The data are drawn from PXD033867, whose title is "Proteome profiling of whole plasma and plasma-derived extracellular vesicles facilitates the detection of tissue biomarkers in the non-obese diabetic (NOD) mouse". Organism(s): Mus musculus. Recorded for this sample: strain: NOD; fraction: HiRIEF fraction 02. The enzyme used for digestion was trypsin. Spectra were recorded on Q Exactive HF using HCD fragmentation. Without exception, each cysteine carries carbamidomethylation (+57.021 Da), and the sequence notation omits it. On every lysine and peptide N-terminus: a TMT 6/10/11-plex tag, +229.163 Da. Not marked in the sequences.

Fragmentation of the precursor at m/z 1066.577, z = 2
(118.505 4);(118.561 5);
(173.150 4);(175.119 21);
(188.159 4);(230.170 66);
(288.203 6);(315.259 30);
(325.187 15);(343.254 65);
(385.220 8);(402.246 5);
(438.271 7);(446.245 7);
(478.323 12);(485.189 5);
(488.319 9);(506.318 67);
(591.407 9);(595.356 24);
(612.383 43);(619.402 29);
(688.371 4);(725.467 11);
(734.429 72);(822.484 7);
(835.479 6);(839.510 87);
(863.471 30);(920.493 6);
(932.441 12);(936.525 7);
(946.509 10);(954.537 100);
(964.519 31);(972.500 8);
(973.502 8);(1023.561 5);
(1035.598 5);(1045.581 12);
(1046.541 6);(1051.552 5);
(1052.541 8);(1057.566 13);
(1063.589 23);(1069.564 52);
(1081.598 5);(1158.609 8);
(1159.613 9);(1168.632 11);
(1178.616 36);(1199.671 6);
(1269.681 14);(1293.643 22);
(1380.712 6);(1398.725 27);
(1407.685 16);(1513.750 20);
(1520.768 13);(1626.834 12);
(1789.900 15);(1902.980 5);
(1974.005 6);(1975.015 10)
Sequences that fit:
1. LYIDETVN[+0.9840]DNIPLNLR, 99%
Elemental formula: C92[13C]4H155N22[15N]O31; Theoretical neutral mass: 2131.1364 Da; Matched intensity: 89%; From protein: Fibrinogen beta chain (Fgb, Q8K0E8); Location: 171-186; Residues the ladder does not order: P12-L13
Fragment matches: 175.119 y1 | 230.170 tag ion | 288.203 y2 | 315.259 a1 | 325.187 NIP internal | 343.254 b1 | 385.220 y3-NH3 | 402.246 y3 | 438.271 NIPL internal | 478.323 a2 | 506.318 b2 | 591.407 a3 | 595.356 y5-NH3 | 612.383 y5 | 619.402 b3 | 725.467 y6 | 734.429 b4 | 822.484 y7-NH3 | 835.479 a5 | 839.510 y7 | 863.471 b5 | 936.525 y8-H2O | 946.509 b6-H2O | 954.537 y8 | 964.519 b6 | 1035.598 a7 | 1045.581 b7-H2O | 1051.552 y9-H2O | 1052.541 y9-NH3 | 1057.566 parent-H2O 2+ | 1063.589 b7 | 1069.564 y9 | 1168.632 y10 | 1178.616 b8 | 1269.681 y11 | 1293.643 b9 | 1380.712 y12-H2O | 1398.725 y12 | 1407.685 b10 | 1513.750 y13 | 1520.768 b11 | 1626.834 y14 | 1789.900 y15